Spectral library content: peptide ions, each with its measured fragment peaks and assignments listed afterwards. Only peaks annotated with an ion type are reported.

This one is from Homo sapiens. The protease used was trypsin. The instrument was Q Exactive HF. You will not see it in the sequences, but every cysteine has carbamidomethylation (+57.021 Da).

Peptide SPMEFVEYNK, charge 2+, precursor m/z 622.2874
120.081/12.8 Imm-F
129.102/100.0 y1-H2O
136.076/31.3 Imm-Y
147.113/26.3 y1
157.097/36.5 a2
185.093/15.0 b2
229.099/10.1 internal PM
247.143/8.2 internal FV
261.158/9.7 y2
358.143/8.4 internal PME
424.219/13.5 y3
445.181/9.0 b4
553.258/17.4 y4
799.399/23.6 y6
928.430/15.5 y7
1059.470/12.8 y8
P(correct): 0.99

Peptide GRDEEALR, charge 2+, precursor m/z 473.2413
112.087/14.3 Imm-R-NH3
175.119/100.0 y1
197.103/25.3 b2-NH3
271.177/10.0 y2-NH3
329.155/9.4 b3
359.242/21.5 y3
436.217/17.4 y7-NH3^2
458.198/9.6 b4
464.730/10.7 precursor-NH3^2
488.282/17.8 y4
559.247/6.9 a5
587.241/23.3 b5
617.323/19.9 y5
630.286/8.8 a6
658.279/46.8 b6
732.353/44.4 y6
743.366/34.5 a7
771.364/24.6 b7
P(correct): 0.99

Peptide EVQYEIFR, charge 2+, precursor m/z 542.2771
120.081/25.6 Imm-F
136.075/91.6 Imm-Y
175.119/25.8 y1
201.123/100.0 a2
211.107/23.7 b2-H2O
229.119/21.0 b2
339.164/21.2 b3-H2O
435.271/21.2 y3
564.315/38.4 y4
727.382/51.4 y5
838.412/20.1 y6-NH3
855.432/27.2 y6
P(correct): 0.99